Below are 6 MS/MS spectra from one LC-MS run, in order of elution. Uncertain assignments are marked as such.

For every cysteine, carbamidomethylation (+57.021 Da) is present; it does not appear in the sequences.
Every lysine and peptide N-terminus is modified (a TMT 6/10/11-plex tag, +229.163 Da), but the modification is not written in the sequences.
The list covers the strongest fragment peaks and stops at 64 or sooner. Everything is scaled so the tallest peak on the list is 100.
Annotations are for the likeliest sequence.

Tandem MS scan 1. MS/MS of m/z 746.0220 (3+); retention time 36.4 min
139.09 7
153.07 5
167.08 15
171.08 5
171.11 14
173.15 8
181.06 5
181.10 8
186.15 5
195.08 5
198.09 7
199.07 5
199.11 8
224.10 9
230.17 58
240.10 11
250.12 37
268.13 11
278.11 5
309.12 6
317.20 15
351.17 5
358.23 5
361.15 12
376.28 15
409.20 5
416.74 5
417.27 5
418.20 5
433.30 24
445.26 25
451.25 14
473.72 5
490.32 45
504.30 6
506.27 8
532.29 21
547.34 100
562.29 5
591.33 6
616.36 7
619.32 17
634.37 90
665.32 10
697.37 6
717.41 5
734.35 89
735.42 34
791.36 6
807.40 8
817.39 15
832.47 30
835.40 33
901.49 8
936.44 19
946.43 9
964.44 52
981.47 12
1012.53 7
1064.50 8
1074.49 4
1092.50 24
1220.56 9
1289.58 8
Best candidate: not identified

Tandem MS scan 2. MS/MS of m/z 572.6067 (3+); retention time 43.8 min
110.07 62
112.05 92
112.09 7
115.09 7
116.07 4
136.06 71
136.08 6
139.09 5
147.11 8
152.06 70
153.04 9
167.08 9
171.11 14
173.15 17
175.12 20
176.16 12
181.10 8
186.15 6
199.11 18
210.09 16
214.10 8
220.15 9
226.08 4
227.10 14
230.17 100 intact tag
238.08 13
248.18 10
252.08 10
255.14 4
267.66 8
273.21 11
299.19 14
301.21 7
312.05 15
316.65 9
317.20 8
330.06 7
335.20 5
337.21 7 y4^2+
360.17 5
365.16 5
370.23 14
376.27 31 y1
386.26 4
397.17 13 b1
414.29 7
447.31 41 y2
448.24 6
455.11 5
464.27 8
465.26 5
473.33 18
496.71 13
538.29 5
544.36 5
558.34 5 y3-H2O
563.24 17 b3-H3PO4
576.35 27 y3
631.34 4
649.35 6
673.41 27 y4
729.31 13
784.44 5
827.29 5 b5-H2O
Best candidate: S(+79.97)PS(+79.97)PSPTPEAK, 0.80; alternatively S(+79.97)PSPS(+79.97)PTPEAK, 0.05
These differ only in where the modification sits.

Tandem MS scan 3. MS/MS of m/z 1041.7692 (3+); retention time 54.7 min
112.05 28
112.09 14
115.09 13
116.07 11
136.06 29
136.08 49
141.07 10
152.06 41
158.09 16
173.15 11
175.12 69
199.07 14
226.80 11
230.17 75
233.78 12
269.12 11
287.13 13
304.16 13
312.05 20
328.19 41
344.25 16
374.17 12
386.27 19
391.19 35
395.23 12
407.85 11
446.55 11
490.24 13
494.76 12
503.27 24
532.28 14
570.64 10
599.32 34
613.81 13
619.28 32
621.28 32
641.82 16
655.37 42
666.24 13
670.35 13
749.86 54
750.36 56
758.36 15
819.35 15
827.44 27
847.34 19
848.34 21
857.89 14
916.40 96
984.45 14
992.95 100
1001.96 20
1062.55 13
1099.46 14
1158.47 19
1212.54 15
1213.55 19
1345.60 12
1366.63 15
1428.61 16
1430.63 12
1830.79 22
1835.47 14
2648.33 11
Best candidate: no peptide assigned

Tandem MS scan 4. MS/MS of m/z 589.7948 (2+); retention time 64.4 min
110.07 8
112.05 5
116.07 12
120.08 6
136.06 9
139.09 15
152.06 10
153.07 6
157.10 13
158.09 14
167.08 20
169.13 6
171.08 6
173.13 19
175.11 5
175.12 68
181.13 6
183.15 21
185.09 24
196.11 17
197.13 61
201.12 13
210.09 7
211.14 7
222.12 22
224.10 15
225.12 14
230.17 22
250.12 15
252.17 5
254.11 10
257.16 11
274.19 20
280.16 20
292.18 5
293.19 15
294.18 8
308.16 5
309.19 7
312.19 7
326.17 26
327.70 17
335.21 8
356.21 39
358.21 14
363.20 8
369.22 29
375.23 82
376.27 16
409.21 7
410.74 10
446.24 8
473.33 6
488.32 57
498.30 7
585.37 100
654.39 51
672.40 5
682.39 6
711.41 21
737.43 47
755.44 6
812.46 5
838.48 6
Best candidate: no reliable match

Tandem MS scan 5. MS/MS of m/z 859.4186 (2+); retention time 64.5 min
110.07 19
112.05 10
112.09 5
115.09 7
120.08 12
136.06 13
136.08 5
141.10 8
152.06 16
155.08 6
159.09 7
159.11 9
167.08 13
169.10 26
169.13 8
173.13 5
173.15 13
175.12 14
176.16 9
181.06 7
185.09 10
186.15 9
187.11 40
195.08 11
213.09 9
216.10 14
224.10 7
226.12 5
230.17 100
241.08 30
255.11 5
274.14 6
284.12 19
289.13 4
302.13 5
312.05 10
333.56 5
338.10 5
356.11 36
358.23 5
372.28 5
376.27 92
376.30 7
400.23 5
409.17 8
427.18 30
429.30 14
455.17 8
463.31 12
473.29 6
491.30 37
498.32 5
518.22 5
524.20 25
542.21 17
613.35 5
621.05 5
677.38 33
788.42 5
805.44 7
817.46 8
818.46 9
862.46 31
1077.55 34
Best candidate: not identified

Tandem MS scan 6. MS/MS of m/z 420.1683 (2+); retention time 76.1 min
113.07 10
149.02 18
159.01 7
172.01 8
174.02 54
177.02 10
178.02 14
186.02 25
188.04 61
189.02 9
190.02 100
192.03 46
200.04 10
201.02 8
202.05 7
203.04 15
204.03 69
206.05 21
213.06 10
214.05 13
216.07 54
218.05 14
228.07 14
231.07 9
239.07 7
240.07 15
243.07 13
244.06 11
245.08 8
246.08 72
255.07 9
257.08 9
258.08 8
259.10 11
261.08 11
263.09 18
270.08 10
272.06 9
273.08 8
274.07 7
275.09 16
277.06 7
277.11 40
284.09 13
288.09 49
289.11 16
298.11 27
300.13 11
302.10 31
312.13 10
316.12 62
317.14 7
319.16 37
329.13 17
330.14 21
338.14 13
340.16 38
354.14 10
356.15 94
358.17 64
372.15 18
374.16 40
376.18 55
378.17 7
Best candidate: none found

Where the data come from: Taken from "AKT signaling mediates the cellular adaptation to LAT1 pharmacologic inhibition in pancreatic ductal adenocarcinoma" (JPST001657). The material is from Homo sapiens. The study asks how pancreatic cancer cells adapt to pharmacologic inhibition of the amino acid transporter LAT1. MIA PaCa-2 cells were treated with the LAT1 inhibitor JPH203, and a second experiment combined it with the AKT inhibitor MK-2206. Each experiment is one TMT-multiplexed set: the phosphoproteomics set was enriched by IMAC and run as several fractions, and the combination set was run as two runs. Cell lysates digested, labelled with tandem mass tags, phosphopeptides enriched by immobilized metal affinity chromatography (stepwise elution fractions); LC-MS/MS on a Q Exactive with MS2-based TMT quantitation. Enzyme used for proteolysis: trypsin. Mass spectrometer: Q Exactive.